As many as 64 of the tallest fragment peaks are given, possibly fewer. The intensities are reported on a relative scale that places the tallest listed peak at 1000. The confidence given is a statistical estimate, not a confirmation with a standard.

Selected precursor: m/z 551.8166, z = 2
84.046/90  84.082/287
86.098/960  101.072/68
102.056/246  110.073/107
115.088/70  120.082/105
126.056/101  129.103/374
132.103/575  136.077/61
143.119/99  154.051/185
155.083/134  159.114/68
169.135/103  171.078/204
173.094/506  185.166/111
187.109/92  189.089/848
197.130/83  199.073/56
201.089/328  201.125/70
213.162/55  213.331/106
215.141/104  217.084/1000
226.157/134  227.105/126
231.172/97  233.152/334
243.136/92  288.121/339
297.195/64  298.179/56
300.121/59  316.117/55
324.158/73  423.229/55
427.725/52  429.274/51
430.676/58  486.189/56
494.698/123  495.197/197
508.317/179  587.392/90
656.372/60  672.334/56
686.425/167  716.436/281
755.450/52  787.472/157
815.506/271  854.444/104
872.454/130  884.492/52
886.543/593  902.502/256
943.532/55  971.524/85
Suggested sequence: SEAVERLSVL (almost certain, 99%)
PTMs: none
From protein: UBX domain-containing protein 6 (UBXN6, Q9BZV1)
Residues: 308-317
Observed mass: 1101.619 Da
Assignments: 84.046: Imm-E-H2O; 86.098: Imm-L/I; 102.056: Imm-E; 132.103: y1; 159.114: int SV-CO; 173.094: int EA-CO; 187.109: int SV; 189.089: a2; 199.073: b2-H2O; 201.089: int EA; 201.125: int LS; 213.162: y2-H2O; 217.084: b2; 231.172: y2; 288.121: b3; 427.725: b8-H2O++; 587.392: y5; 672.334: b6; 716.436: y6; 815.506: y7; 854.444: b8-H2O; 872.454: b8; 886.543: y8; 943.532: a9; 971.524: b9

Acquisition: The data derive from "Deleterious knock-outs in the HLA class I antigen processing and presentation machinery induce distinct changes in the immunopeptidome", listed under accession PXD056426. Source species: Homo sapiens. Sample conditions: strain: HAP1; material: cultured cells; extract: HLA class I immunopeptides (W6/32 immunoprecipitation). The spectra come from peptides that were not subjected to protease digestion. Fragmentation by HCD; spectra measured on Q Exactive HF.